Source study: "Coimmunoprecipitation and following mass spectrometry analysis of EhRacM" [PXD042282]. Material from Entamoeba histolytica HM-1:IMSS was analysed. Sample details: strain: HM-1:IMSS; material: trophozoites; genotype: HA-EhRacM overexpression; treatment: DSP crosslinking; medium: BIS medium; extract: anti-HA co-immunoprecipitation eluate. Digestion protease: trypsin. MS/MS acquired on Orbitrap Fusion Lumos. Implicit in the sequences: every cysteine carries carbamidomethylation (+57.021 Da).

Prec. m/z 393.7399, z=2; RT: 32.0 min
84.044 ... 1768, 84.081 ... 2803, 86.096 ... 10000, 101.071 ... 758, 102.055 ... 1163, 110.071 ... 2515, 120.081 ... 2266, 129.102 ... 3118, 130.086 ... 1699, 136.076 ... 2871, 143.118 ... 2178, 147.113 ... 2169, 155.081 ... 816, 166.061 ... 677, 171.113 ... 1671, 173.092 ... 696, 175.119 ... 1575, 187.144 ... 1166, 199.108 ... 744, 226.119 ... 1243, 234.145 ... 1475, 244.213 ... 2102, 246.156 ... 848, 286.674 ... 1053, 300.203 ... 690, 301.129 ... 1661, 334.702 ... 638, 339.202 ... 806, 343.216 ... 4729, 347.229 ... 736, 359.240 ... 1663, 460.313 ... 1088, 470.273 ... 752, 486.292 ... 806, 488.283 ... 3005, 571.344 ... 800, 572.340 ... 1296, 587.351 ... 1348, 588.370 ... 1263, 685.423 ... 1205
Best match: TPQIISK (confidence 99%)
PTMs: none
Formula: C35H63N9O11
Calculated mass: 785.4647 Da
Precursor mass error: +0.7 ppm
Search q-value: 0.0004
Source protein: Pyruvate, phosphate dikinase (PPDK, P37213)
Protein positions: 287-293
Neutral mass: 785.465 Da
Annotation: 147.11 -> y1, 234.15 -> y2, 347.23 -> y3, 460.31 -> y4, 588.37 -> y5, 685.42 -> y6, 343.22 -> y6²⁺, 199.11 -> b2, 129.10 -> y1-H2O, 130.09 -> y1-NH3, 571.34 -> y5-NH3, 334.70 -> y6-NH3²⁺, 171.11 -> a2, 226.12 -> int(PQ), 339.20 -> int(PQI), 84.04 -> immonium Q-NH3, 84.08 -> immonium K-NH3, 86.10 -> immonium L/I, 101.07 -> immonium Q